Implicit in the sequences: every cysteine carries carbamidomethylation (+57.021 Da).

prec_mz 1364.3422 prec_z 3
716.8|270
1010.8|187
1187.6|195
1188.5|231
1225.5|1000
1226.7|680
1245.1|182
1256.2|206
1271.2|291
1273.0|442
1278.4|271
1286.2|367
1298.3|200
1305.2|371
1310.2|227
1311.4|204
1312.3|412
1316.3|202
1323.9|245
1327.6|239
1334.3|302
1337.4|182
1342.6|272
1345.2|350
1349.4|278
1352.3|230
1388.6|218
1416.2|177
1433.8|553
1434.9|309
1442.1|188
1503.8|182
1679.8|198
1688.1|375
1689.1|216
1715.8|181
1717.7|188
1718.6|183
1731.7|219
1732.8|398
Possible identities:
  STSPPSERPLSSSEGLESDFLAVLTDYPSPDISPPIFR | 0.60
Observed mass: 4090.005 Da
Assignments: {"1225.5": "y11", "1273.0": "y35(3+)", "1688.1": "b32(2+)", "1352.3": "b26(2+)", "1731.7": "b33(2+)", "1388.6": "y12", "1316.3": "y24-H2O(2+)", "1679.8": "b32-NH3(2+) or b32-H2O(2+)", "1187.6": "b23(2+)", "1717.7": "y15", "1718.6": "y15 iso1", "1503.8": "y13"}

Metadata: The proteins had been digested by trypsin. MS2 fragmentation method: CID. The fragment scans are low resolution (about ±0.5 m/z).